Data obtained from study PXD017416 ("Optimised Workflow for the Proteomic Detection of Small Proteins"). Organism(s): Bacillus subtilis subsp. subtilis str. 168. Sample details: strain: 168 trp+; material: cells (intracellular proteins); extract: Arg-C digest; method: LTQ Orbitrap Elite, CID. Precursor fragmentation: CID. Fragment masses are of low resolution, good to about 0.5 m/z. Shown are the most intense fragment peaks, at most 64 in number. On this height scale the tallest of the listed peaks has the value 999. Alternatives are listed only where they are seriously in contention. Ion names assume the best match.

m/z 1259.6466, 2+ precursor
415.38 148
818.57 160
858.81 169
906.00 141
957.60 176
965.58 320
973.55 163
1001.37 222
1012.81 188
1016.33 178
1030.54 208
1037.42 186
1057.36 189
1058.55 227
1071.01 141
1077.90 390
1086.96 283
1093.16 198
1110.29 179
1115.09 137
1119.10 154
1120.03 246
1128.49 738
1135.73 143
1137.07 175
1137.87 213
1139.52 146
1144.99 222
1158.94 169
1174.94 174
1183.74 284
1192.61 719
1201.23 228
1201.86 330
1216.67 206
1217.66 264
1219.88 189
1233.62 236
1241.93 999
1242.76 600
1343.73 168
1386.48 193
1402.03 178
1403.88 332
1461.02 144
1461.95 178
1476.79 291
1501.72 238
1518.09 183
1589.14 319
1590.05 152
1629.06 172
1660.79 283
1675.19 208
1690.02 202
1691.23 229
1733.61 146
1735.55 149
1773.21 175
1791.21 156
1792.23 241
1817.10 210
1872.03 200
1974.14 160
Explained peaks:
y7: 858.81
a10 or b18++: 973.55
y9: 1058.55
b22++: 1201.23
b12: 1216.67
y12: 1403.88
b14: 1461.02
y14: 1589.14
y14 M+1: 1590.05
b16: 1660.79
y15: 1690.02
y16: 1791.21
b17: 1817.10
y17-H2O: 1872.03
Proposed sequence: GMDIVIVTTANTDEEARELLTQV, probability 99%
PTMs: none | Chemical formula: C106H180N28O40S | Calculated monoisotopic mass: 2517.2632 Da | Error: +6.1 ppm | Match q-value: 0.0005 | Measured neutral mass: 2517.279 Da